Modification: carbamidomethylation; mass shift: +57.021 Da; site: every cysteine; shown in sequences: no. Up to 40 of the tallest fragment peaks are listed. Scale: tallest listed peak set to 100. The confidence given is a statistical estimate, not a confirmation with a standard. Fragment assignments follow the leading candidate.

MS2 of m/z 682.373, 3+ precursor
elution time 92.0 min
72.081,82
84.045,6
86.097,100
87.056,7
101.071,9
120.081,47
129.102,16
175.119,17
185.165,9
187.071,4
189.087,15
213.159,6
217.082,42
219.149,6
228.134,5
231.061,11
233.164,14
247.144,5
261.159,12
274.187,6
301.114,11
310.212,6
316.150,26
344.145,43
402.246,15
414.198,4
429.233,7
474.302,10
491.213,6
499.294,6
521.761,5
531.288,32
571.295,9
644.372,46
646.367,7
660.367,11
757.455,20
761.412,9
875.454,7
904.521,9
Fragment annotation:
mz,ion
175.119,y1 +R
402.246,y3 +NL
531.288,y4 +E
644.372,y5 +L
757.455,y6 +L
904.521,y7 +F
217.082,b2 +SE
316.150,b3 +V
429.233,b4 +L
521.761,b10++
571.295,b11++ +V
189.087,a2
185.165,int. VL-CO
187.071,int. GE
213.159,int. VL
219.149,int. VF-CO
228.134,int. QV
233.164,int. FL-CO
247.144,int. VF
261.159,int. FL
301.114,int. GEN
72.081,immonium V
84.045,immonium E-H2O
86.097,immonium L/I
87.056,immonium N
101.071,immonium Q
120.081,immonium F
Interpretation: SEVLKGENGQVFLLENLR
Probability: 99%
Share of listed intensity explained: 80%
Cleavages seen: 10 of 17
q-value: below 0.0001
From protein: Phosphoglycerate kinase (CNAG_03358, J9VQN8)
Organism: Cryptococcus neoformans
Order taken from the database: S1-E2, K5-Q10, N16-L17

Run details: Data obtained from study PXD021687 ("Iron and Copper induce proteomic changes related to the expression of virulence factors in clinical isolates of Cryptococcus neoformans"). Material from Cryptococcus neoformans VNI was analysed. Recorded for this sample: strain: clinical isolate 2807 (VNI); material: cytoplasmic protein extract of yeast cells; medium: minimal medium. Proteolysis: trypsin. Acquired on Q Exactive HF.